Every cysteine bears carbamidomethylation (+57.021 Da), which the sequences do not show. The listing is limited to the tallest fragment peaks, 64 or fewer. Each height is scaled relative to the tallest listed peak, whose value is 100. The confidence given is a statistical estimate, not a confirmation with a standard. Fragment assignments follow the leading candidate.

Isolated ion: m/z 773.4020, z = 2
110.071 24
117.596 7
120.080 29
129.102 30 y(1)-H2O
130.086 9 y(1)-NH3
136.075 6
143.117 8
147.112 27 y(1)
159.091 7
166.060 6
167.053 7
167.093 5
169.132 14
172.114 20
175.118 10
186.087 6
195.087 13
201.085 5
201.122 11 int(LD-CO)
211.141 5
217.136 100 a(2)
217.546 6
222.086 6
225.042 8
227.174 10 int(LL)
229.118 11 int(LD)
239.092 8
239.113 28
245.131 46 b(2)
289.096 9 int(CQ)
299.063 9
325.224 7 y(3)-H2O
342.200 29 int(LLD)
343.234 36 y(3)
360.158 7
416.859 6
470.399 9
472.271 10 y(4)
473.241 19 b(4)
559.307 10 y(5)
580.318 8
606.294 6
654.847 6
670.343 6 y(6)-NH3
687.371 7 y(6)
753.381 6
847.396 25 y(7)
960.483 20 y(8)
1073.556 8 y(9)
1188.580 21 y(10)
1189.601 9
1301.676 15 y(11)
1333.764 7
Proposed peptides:
  MLLDLLCQSEPVK: secure
Modified residues: only the fixed ones | Chemical formula: C67H116N16O21S2 | Precursor error: -3.1 ppm | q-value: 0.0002 | Order taken from the database: M1-L2, P11-V12

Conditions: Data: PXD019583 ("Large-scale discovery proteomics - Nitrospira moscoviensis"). Species: Nitrospira moscoviensis. Experimental condition: run type: fraction series; strain: M-1; genome: NZ_CP011801.1; material: cells; medium: NOB mineral salts medium with nitrite; setting: membrane bioreactor, steady state; extract: soluble protein fraction, high pH reversed-phase fractionated; fraction: high pH fraction 7. Proteolysis was carried out with trypsin. The instrument in this experiment was Q Exactive.